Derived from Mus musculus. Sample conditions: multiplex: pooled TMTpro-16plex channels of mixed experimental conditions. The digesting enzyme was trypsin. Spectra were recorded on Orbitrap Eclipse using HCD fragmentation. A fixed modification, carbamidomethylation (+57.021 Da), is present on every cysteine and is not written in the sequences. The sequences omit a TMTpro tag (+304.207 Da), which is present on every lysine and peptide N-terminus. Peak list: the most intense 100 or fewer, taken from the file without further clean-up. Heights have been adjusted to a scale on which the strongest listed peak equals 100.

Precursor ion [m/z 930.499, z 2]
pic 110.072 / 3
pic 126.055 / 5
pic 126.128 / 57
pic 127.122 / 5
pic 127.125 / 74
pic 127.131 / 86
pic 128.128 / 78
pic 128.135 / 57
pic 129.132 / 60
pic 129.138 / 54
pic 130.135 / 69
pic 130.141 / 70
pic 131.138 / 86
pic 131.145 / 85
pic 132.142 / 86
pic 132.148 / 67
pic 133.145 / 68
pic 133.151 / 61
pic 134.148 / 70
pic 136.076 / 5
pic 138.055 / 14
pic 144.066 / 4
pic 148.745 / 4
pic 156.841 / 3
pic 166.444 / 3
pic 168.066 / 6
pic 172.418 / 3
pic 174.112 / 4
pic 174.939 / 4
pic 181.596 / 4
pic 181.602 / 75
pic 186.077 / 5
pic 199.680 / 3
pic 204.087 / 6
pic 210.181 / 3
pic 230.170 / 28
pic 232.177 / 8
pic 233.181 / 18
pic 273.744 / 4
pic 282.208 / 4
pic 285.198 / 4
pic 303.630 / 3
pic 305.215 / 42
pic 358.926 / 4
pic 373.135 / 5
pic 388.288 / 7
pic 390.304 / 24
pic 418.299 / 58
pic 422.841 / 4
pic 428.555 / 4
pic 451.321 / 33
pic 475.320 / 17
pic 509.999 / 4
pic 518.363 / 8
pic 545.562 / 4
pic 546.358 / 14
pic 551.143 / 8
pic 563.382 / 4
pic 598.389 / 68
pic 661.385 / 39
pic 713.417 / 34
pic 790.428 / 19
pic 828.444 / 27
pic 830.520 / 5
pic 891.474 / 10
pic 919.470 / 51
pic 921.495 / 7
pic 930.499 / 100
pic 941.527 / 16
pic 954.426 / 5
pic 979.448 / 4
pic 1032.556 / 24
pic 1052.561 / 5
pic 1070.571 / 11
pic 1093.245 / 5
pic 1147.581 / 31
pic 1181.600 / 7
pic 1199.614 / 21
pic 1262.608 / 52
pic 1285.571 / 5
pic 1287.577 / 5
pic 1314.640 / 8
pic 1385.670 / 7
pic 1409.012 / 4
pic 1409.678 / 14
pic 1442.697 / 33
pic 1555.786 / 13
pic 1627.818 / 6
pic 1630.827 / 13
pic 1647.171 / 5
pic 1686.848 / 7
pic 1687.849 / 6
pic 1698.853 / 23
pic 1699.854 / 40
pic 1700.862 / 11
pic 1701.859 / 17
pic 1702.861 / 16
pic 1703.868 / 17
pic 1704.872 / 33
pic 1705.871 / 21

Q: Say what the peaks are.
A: y(1) at 451.32, y(2) at 598.39, y(3) at 713.42, y(4) at 828.44, y(5) at 941.53, y(6) at 1070.57, y(7) at 1199.61, y(8) at 1314.64, y(9) at 1385.67, y(10) at 1442.70, b(1) at 418.30, b(2) at 475.32, b(3) at 546.36, b(4) at 661.39, b(5) at 790.43, b(6) at 919.47, b(7) at 1032.56, b(8) at 1147.58, b(9) at 1262.61, b(10) at 1409.68, y(6)-H2O at 1052.56, y(7)-H2O at 1181.60, a(1) at 390.30, a(3) at 518.36, a(6) at 891.47, parent-H2O²⁺ at 921.50, parent²⁺ at 930.50, int(GADE) at 373.14, whole tag at 305.22, reporter at 126.13, reporter at 127.12, reporter at 127.13, reporter at 127.13, reporter at 128.13, reporter at 128.14, reporter at 129.13, reporter at 129.14, reporter at 130.14, reporter at 130.14, reporter at 131.14, reporter at 131.15, reporter at 132.14, reporter at 132.15, reporter at 133.15, reporter at 133.15, reporter at 134.15

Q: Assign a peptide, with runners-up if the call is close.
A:
1) IGADEEIDDFK (99%)

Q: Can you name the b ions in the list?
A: b1, b2, b3, b4, b5, b6, b7, b8, b9 and b10.